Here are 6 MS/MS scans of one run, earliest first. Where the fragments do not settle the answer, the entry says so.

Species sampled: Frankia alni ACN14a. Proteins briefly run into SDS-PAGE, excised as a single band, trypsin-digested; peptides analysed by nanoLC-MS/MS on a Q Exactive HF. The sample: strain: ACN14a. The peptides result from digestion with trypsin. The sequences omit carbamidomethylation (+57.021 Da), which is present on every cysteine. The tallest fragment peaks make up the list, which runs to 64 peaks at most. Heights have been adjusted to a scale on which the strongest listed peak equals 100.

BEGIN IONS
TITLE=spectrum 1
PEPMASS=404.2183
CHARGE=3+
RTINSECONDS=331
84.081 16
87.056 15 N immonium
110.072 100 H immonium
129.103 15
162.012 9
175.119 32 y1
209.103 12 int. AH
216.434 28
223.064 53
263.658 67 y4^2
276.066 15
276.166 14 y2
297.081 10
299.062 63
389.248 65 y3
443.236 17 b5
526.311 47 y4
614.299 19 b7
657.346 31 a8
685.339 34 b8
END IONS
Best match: RASAGNGAHLTR
Reliability: high, 99%
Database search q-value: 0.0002
Species: Frankia alni
Residues whose order the peaks leave open: R1-G5, N6-G7

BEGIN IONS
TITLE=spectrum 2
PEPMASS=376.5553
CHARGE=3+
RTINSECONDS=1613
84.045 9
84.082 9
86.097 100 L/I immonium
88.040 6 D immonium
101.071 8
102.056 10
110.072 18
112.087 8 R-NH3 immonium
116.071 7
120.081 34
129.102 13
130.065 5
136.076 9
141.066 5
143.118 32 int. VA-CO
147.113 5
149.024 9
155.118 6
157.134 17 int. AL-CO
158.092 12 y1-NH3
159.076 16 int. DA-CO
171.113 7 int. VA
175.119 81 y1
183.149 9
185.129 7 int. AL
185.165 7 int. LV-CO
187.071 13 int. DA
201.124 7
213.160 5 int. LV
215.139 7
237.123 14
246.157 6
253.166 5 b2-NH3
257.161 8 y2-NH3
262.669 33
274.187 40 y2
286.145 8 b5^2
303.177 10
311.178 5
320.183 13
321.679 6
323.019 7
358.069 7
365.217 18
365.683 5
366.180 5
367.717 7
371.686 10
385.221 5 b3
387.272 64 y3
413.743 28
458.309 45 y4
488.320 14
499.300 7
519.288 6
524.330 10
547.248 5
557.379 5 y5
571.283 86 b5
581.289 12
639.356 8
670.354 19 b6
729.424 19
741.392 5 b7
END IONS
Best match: IRDADVALVR
Reliability: high, 99%
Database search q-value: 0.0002
Species: Frankia alni
Residues whose order the peaks leave open: I1-D3, A4-D5

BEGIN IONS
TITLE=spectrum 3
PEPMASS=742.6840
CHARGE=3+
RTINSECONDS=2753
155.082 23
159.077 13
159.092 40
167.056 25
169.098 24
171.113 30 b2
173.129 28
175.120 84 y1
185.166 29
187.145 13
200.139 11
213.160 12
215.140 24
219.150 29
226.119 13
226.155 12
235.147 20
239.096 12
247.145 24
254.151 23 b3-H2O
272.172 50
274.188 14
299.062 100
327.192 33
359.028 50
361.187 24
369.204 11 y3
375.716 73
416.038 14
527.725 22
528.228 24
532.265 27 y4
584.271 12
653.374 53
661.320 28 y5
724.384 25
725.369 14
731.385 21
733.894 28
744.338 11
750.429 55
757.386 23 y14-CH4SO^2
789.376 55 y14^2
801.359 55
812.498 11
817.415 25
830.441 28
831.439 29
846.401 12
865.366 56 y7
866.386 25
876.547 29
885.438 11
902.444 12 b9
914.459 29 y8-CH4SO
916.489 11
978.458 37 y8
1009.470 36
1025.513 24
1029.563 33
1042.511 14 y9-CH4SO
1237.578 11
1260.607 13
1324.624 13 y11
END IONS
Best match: IGTETM[Oxidation]PGVFAQIGM[Oxidation]EYGHR
Reliability: fairly high, 90%
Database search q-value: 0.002
Species: Frankia alni
Residues whose order the peaks leave open: I1-G2, T3-M6, P7-V9, F10-Q12, G14-M15, G18-H19

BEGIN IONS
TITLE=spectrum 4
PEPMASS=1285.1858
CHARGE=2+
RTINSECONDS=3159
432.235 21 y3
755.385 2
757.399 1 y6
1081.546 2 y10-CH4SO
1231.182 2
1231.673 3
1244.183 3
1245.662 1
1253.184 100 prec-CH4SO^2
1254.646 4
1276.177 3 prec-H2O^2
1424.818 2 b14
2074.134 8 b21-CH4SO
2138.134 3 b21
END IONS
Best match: LSQQVLGTLGTVARPSGM[Oxidation]PIDAWR
Reliability: low, 60%

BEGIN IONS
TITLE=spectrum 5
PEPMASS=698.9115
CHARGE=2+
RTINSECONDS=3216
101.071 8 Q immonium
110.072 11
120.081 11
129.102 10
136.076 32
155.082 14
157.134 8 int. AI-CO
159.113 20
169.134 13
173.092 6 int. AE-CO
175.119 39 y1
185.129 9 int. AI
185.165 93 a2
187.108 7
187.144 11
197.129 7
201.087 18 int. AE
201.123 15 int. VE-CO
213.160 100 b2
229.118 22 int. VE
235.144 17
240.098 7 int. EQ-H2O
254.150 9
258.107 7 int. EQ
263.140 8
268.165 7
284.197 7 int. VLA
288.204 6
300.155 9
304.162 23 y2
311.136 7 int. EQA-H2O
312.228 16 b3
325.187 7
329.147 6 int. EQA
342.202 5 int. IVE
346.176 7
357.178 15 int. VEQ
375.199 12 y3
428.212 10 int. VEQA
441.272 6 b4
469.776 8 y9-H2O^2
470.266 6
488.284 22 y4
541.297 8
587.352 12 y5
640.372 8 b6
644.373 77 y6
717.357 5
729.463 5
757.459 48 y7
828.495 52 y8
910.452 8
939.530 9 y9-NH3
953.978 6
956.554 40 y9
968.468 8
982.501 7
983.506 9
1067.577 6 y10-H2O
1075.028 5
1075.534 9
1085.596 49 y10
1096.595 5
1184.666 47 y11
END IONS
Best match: VIVEQAIGVLAER
Reliability: high, 99%
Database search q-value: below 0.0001
Species: Frankia alni
Residues whose order the peaks leave open: V1-I2

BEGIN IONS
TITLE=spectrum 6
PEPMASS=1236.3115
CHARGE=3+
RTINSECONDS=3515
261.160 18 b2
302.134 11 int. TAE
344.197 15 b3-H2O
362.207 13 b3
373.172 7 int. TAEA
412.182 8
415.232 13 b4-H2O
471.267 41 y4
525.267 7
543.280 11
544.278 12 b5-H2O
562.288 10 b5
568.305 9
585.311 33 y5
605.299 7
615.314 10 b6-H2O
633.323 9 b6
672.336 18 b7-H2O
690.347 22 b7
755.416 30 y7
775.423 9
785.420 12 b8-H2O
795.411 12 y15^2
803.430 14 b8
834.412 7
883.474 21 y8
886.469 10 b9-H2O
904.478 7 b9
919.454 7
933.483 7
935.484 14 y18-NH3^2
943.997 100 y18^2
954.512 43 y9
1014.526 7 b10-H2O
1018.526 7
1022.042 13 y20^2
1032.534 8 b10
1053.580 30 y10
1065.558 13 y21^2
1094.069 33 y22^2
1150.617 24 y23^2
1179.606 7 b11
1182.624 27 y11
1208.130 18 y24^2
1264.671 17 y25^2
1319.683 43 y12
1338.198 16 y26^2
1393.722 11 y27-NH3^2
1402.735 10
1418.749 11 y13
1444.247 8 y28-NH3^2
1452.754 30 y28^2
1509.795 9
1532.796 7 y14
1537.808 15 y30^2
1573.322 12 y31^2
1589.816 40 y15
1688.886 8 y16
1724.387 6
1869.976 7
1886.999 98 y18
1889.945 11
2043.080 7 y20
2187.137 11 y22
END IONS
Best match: FLTAEAGITQFLDLGSGVPTVGNVHEVAQGINPQAR
Reliability: high, 99%
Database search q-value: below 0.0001
Species: Frankia alni
Residues whose order the peaks leave open: F1-L2, A4-E5, G17-V18, P19-T20, G30-I31, P33-R36